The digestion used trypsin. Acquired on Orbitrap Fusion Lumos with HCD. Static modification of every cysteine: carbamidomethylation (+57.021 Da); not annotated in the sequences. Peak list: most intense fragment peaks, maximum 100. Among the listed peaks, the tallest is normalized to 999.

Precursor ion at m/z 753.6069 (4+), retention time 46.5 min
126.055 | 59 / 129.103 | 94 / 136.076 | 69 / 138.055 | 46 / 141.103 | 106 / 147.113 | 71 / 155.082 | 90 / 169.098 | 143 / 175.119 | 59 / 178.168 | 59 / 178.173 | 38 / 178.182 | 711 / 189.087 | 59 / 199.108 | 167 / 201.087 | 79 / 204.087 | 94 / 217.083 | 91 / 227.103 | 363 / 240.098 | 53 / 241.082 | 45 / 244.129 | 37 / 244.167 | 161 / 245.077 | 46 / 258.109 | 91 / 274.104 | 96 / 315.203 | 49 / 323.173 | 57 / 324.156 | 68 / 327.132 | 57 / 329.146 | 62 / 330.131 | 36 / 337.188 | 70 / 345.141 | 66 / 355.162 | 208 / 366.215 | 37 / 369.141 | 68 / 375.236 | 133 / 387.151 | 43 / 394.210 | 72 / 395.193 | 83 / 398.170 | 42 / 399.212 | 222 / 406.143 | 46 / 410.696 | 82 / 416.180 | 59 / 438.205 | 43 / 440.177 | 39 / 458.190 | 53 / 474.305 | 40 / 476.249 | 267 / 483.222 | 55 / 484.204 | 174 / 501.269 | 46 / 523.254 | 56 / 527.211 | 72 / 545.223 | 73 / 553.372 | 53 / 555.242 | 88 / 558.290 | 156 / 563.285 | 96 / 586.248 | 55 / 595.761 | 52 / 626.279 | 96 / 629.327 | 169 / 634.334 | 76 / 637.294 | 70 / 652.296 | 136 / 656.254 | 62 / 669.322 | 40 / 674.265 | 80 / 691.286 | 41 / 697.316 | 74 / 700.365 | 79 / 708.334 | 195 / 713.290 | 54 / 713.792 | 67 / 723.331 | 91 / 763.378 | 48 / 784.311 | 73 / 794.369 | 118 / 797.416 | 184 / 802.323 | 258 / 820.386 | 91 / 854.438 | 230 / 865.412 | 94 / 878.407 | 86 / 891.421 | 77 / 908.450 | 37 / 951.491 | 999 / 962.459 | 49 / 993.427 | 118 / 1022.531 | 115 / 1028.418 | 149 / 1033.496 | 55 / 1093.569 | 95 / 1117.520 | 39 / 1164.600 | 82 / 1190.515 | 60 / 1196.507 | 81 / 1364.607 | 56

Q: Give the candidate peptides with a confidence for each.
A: SEGAAEEQPEPAPAPEQEAAAPGPAAGGEAPK
Confidence: 99%

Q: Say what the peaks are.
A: 129.103 [y1-H2O], 141.103 [internal-PA-CO], 147.113 [y1], 155.082 [internal-PG], 169.098 [internal-PA], 189.087 [a2], 199.108 [internal-PE-CO], 201.087 [internal-AE], 217.083 [b2], 227.103 [internal-PE], 240.098 [internal-EQ-H2O], 244.167 [y2], 258.109 [internal-EQ], 274.104 [b3], 315.203 [y3], 323.173 [internal-APGP], 324.156 [internal-PEP], 327.132 [b4-H2O], 329.146 [internal-QEA], 330.131 [internal-AEE], 337.188 [internal-PAPA], 345.141 [b4], 355.162 [internal-EQP], 369.141 [internal-EEQ-H2O], 387.151 [internal-EEQ], 394.210 [internal-PGPAA], 395.193 [internal-PEPA], 398.170 [b5-H2O], 399.212 [y9^2+], 416.180 [b5], 458.190 [internal-AEEQ], 476.249 [y11^2+], 483.222 [internal-PAAGGE], 484.204 [internal-EEQP], 501.269 [y5], 523.254 [internal-PAPEQ], 527.211 [b6-H2O], 545.223 [b6], 555.242 [internal-PEQEA], 558.290 [y6], 563.285 [internal-PEPAPA], 626.279 [internal-PEQEAA], 629.327 [y7], 652.296 [internal-PAPEQE], 656.254 [b7-H2O], 674.265 [b7], 700.365 [y8], 784.311 [b8-H2O], 797.416 [y9], 802.323 [b8], 854.438 [y10], 908.450 [y20^2+], 951.491 [y11], 1022.531 [y12], 1028.418 [b10], 1093.569 [y13], 1164.600 [y14], 1196.507 [b12], 1364.607 [b14]

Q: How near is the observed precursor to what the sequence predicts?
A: With a calculated m/z of 753.6021, the error comes to +6.4 ppm.

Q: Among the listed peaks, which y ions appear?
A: y1, y2, y3, y5, y6, y7, y8, y9, y10, y11, y12, y13, y14 and y20.

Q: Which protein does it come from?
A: Brain acid soluble protein 1 (Basp1, Q91XV3, Mus musculus), residues 92 to 123.

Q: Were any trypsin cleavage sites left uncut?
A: No missed cleavages.